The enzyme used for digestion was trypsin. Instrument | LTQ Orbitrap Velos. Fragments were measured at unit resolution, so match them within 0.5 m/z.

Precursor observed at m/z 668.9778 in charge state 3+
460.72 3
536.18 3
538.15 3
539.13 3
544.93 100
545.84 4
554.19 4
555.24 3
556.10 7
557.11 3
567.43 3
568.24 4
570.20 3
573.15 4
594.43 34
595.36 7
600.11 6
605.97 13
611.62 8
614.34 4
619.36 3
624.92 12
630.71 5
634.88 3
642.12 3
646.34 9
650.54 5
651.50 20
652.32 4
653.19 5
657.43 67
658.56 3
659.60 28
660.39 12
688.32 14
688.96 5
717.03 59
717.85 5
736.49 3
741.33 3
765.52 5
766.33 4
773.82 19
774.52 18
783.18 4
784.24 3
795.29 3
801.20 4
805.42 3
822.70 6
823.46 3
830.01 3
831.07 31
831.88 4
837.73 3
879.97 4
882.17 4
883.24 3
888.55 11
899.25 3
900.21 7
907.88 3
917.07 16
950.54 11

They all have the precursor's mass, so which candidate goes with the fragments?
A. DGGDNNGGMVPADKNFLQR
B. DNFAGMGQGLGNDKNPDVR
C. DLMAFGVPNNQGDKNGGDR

Candidate A: DGGDNNGGMVPADKNFLQR.

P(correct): 0.99
What each peak is:
y6: 805.42
y9^2: 544.93
y10^2: 594.43
y12^2: 688.32
y13^2: 717.03
y14^2: 773.82
y15^2: 831.07
y16^2: 888.55
y17^2: 917.07
b6: 573.15